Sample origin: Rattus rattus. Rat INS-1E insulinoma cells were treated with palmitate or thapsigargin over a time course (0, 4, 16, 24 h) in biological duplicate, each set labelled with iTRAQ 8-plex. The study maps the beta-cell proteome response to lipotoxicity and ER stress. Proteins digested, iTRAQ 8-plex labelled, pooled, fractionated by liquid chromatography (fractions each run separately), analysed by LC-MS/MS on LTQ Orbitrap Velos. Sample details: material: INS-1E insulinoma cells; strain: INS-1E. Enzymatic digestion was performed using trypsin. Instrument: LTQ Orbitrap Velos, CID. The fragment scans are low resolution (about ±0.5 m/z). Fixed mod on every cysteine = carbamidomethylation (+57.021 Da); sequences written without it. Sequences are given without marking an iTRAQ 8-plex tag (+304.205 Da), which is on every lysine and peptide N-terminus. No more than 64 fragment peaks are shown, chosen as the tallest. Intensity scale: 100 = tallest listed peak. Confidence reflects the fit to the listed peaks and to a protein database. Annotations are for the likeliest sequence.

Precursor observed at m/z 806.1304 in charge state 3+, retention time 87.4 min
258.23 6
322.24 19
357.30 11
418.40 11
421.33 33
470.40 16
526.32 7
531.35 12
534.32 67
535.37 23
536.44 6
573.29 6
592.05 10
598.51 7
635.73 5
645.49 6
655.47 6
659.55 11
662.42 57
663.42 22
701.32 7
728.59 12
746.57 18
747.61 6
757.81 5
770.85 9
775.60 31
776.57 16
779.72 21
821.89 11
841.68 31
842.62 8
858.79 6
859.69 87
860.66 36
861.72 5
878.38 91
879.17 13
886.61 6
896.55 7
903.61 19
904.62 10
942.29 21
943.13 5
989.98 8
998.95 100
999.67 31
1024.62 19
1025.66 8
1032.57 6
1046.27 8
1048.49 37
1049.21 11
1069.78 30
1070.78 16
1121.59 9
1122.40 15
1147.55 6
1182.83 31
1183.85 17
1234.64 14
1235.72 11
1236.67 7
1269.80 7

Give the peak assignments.
y2 at 322.24; y3 at 421.33; y4 at 534.32; y5 at 662.42; y6 at 775.60; y7 at 903.61; y8 at 1032.57; y9 at 1147.55; y10 at 1234.64; y13^2 at 779.72; b1 at 418.40; b2 at 531.35; b4 at 659.55; b5 at 746.57; b6 at 859.69; b8 at 1069.78; b9 at 1182.83; b9^2 at 592.05; b10 at 1269.80; b10^2 at 635.73; b12^2 at 757.81; b13^2 at 821.89; b14^2 at 878.38; b15^2 at 942.29; b16^2 at 998.95; b17^2 at 1048.49; b18^2 at 1121.59; y5-17 at 645.49; y7-17 at 886.61; b5-18 at 728.59; b6-18 at 841.68; y4 iso1 at 535.37; y5 iso1 at 663.42; b5 iso1 at 747.61; y6 iso1 at 776.57; b6-18 iso1 at 842.62; b6 iso1 at 860.66; y7 iso1 at 904.62; b8 iso1 at 1070.78; b9 iso1 at 1183.85; y10 iso1 at 1235.72

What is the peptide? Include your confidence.
LLGASLPLLSDEQLQLVM(ox)R, firm, 99%

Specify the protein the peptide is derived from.
Myb-binding protein 1A (Mybbp1a, O35821, Rattus norvegicus), residues 306 to 324.

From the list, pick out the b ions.
b1, b2, b4, b5, b6, b8, b9, b10, b12, b13, b14, b15, b16, b17 and b18.

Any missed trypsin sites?
Count: 0.